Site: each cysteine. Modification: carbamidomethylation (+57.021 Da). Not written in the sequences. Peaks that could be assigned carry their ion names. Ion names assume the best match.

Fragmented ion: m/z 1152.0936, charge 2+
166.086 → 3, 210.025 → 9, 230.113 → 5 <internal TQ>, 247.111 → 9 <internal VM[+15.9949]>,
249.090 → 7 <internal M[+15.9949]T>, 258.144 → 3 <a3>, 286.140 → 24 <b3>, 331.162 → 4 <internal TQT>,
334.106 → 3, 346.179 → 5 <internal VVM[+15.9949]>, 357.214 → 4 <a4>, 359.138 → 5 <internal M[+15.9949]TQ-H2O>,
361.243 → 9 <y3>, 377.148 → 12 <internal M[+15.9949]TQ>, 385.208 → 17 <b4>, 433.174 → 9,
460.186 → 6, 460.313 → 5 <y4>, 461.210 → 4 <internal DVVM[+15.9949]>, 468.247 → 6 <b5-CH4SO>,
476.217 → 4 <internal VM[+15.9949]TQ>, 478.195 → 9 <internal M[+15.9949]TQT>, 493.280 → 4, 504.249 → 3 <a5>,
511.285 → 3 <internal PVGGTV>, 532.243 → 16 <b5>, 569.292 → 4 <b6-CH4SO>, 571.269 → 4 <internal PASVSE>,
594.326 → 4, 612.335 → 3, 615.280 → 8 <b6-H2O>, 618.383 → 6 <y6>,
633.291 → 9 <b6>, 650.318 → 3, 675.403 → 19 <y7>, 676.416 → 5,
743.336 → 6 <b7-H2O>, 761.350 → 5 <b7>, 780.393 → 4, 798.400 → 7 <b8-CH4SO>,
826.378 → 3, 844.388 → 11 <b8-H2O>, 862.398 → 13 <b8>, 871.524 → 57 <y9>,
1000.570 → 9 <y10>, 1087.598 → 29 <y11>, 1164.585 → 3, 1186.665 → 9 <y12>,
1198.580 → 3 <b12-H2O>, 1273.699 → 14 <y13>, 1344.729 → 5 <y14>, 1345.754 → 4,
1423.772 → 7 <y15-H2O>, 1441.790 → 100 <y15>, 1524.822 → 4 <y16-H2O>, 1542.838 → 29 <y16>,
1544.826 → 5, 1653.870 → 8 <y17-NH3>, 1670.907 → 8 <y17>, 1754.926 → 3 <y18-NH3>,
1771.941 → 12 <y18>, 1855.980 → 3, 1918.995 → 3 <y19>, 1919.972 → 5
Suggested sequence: ADVVM[+15.9949]TQTPASVSEPVGGTVTIK
Confidence in the match: 75%
Close rivals: -
Neutral mass: 2302.173 Da

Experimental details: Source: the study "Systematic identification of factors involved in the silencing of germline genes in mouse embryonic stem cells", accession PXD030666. The sample comes from Mus musculus. Sample details: material: embryonic stem cells; genotype: Usp7 knockout; treatment: anti-USP7 immunoprecipitation; extract: USP7 immunoprecipitate. Proteolytic enzyme: trypsin. Data acquired on Q Exactive Plus.